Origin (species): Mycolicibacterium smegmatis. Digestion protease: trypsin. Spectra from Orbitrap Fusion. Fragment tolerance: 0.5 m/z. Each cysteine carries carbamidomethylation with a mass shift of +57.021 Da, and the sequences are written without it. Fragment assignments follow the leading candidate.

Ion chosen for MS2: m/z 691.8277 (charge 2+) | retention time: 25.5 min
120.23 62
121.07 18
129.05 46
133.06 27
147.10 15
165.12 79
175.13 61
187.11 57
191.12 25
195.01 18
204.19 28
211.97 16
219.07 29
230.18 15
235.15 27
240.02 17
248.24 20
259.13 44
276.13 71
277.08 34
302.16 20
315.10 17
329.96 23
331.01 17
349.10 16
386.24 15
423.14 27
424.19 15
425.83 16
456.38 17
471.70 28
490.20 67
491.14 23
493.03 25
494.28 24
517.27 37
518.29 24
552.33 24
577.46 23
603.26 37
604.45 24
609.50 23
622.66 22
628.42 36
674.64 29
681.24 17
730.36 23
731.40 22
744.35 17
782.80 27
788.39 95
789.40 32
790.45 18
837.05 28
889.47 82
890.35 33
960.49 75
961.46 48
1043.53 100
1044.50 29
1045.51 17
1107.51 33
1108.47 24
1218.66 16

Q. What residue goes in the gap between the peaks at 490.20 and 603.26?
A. With a residue mass of 113.08, leucine or isoleucine (L/I) matches the gap of 113.06.

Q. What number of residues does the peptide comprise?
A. Length: 12 residues.

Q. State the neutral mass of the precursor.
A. 1381.641 Da [(m/z − 1.00728) × 2].

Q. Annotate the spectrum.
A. y7 788.39 | y8 889.47 | y9 960.49 | b2 276.13 | y4 490.20 | y1 175.13 | y9 13C 961.46 | b2-NH3 259.13 | y5 603.26 | y10 1107.51 | y8 13C 890.35 | y7 13C 789.40 | b3 423.14 | y10 13C 1108.47 | y4 13C 491.14 | y6 731.40 | a2 248.24

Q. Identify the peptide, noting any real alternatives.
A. FQM(ox)ATGQLSNNR
Chance of being right: 0.99